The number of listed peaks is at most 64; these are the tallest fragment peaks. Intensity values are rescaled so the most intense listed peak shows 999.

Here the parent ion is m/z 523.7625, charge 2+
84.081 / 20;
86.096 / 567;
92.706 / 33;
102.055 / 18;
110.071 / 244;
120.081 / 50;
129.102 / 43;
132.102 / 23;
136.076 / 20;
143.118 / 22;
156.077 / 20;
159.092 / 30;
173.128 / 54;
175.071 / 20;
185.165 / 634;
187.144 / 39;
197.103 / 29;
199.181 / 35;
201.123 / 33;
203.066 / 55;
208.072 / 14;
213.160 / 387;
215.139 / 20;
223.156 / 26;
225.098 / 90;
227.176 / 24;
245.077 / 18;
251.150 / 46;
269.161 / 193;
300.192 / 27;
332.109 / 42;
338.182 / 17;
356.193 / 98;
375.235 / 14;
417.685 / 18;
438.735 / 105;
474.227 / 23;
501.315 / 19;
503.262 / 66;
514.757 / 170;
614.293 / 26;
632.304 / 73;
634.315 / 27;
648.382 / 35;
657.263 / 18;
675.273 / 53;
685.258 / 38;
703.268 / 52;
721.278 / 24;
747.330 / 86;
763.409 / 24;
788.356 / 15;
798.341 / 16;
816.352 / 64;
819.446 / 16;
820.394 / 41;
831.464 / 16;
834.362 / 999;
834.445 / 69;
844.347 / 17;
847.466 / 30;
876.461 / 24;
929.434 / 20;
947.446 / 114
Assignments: y_1 +L (132.102), y_2 +H (269.161), y_3 +S (356.193), y_4 +F (503.262), y_5 +E (632.304), y_6 +D (747.330), y_7 +S (834.362), y_7^2 (417.685), y_8 +L (947.446), y_8^2 (474.227), b_2 +VL (213.160), b_3 +S (300.192), y_2-18 (251.150), y_3-18 (338.182), y_5-18 (614.293), y_7-18 (816.352), y_8-18 (929.434), a_2 (185.165), p-18^2 (514.757), internal LS-28 (173.128), internal SD-28 (175.071), internal SH-28 (197.103), internal LS (201.123), internal SD (203.066), internal SH (225.098), internal DE (245.077), internal SDE (332.109), L/I immonium (86.096), E immonium (102.055), H immonium (110.071), F immonium (120.081)
First choice: VLSDEFSHL [99%]
PTMs: none
Formula: C47H71N11O16
Precursor mass error: +2.3 ppm
Explained intensity: 81%
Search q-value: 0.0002
Protein: Structural maintenance of chromosomes protein 3 (SMC3, Q9UQE7)
Protein positions: 48-56
Order not shown by the fragments: none

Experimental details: Derived from Homo sapiens. These are peptides measured without any protease digest. The spectra come from Orbitrap Fusion, and fragmentation was by HCD.